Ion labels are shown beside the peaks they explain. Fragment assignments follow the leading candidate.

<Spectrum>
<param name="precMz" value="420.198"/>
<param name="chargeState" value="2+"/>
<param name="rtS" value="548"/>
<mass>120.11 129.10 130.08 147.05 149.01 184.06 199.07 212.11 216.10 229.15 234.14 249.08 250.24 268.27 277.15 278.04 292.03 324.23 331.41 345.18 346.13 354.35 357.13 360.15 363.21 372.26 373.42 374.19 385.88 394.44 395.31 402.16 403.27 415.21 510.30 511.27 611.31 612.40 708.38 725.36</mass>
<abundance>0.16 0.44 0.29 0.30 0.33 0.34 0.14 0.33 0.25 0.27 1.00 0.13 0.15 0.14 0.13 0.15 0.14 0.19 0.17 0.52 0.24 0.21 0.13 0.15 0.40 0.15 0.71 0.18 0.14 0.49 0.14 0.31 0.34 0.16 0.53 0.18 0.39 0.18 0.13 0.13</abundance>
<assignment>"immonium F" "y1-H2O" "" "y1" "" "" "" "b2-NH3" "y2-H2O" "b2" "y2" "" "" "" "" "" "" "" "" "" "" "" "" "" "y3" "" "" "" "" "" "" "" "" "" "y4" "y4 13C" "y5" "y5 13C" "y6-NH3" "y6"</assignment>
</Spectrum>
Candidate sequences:
  NNTFESK (prob. 99%)
Calculated mass: 838.3821 Da
Matched intensity: 43%
Bonds covered: 6 of 6
Species: Ruminiclostridium cellulolyticum
Observed mass: 838.381 Da

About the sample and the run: Conditions of this sample: organism: Ruminiclostridium cellulolyticum + Desulfovibrio vulgaris + Methanospirillum hungatei + Methanosaeta concilii; strain: H10 + Hildenborough + JF-1 + GP6; material: cells (quad-culture cell pellet); medium: modified VM medium with 10 g/L cellulose. The proteins underwent trypsin digestion. Spectra were recorded on LTQ Orbitrap Elite using HCD fragmentation. Low-resolution MS/MS; allow 0.5 m/z on fragment masses.